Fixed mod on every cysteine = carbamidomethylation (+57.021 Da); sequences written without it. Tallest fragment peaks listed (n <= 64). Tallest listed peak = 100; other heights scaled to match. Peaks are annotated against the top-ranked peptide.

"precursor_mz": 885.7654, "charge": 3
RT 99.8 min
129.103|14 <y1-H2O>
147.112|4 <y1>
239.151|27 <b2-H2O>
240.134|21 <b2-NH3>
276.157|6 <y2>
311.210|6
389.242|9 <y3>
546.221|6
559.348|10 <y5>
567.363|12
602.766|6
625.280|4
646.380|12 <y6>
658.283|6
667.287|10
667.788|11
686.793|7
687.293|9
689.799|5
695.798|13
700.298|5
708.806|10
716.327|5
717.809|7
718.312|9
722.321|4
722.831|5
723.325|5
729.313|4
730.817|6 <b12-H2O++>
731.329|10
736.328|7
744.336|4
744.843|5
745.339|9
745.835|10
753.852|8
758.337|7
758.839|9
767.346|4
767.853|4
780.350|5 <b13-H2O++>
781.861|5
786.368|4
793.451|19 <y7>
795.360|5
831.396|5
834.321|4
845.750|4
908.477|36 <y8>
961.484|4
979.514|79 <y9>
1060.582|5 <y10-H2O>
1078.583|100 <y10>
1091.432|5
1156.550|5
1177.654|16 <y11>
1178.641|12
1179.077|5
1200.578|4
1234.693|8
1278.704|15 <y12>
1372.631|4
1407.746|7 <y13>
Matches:
  QKPQITEEQLETVVADFSGLLEK and an iron(III) ion in place of three protons (+52.911 Da), position not fixed by the fragments (confidence 90%)
Precursor neutral mass: 2654.274 Da

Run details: The peptides come from proteins digested with trypsin. Setup: Orbitrap Fusion Lumos, HCD.